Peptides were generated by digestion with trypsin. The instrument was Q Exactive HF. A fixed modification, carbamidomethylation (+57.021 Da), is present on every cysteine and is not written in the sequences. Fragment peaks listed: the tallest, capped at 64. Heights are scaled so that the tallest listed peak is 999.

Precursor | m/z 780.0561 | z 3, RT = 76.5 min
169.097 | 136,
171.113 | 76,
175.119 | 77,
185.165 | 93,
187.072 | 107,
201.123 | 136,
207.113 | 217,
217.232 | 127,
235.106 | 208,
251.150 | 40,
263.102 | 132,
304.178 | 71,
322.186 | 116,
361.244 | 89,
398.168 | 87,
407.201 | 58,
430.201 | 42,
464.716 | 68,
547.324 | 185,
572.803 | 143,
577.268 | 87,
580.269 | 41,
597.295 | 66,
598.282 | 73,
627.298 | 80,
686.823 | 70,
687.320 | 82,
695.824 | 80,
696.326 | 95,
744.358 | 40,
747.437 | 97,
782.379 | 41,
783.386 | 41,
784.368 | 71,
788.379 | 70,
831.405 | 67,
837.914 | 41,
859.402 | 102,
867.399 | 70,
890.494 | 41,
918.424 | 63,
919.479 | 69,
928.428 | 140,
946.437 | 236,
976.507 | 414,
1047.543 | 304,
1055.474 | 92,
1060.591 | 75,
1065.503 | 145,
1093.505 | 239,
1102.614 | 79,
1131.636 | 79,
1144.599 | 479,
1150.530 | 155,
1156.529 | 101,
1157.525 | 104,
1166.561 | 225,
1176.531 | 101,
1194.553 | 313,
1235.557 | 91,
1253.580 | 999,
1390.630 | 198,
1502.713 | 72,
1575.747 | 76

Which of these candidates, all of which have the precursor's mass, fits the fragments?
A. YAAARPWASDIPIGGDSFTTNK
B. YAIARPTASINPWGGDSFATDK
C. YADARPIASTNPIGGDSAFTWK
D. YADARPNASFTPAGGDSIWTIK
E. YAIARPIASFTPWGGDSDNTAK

Answer: D (YADARPNASFTPAGGDSIWTIK). Matching the b and y ions to the spectrum gives 1 for A, 1 for B, 2 for C, 15 for D and 1 for E.

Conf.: 99%
Assignments:
y(3): 361.24
y(4): 547.32
y(6): 747.44
y(8): 919.48
y(9): 976.51
y(10): 1047.54
y(11): 1144.60
y(11)²⁺: 572.80
b(2): 235.11
b(5): 577.27
b(8): 859.40
b(8)²⁺: 430.20
b(9): 946.44
b(10): 1093.51
b(11): 1194.55
b(9)-H2O: 928.43
b(9)-H2O²⁺: 464.72
b(11)-H2O: 1176.53
a(2): 207.11
a(8): 831.41
a(10): 1065.50
a(11): 1166.56
internal PA: 169.10
internal AD: 187.07
internal SI: 201.12
internal PAGGD: 398.17